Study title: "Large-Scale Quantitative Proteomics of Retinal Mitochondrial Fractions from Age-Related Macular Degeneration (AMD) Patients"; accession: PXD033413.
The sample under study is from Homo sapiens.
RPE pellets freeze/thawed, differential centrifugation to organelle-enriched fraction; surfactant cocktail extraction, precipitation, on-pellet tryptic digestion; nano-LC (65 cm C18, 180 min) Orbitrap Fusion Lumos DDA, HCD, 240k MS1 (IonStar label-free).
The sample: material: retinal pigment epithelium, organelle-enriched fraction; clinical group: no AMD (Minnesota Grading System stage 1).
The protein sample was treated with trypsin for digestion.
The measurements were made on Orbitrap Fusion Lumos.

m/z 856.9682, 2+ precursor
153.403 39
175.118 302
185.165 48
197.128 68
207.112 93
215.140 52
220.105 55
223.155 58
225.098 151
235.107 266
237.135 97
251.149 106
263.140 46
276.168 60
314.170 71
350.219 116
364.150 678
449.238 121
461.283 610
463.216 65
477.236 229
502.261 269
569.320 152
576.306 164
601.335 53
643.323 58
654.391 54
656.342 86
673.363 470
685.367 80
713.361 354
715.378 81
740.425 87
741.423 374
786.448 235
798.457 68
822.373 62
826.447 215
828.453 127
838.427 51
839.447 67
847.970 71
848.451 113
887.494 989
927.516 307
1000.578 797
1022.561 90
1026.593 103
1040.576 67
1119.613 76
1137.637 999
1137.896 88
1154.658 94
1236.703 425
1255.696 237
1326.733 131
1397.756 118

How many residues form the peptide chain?
A total of 15 residues.

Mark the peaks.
{"y1": 175.12, "y4": 461.28, "y6": 673.36, "y7": 786.45, "y8": 887.49, "y9": 1000.58, "y11": 1236.70, "b2": 235.11, "b3": 364.15, "b4": 477.24, "b5": 576.31, "b6": 713.36, "b7": 826.45, "b9": 1040.58, "b10": 1137.64, "b10(2+)": 569.32, "y6-NH3": 656.34, "b9-H2O": 1022.56, "b10-H2O": 1119.61, "a2": 207.11, "a4": 449.24, "a6": 685.37, "parent-H2O(2+)": 847.97, "parent-NH3(2+)": 848.45, "int(LT-H2O)": 197.13, "int(LT)": 215.14, "int(HL-CO)": 223.16, "int(VH)": 237.14, "int(HL)": 251.15, "int(AEI)": 314.17, "int(IVH)": 350.22}

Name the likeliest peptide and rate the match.
YAEIVHLTLPDGTKR
Chance of being right: 99%

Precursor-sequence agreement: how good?
The computed m/z is 856.9701; the error is therefore -2.3 ppm.

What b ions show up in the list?
b2, b3, b4, b5, b6, b7, b9 and b10.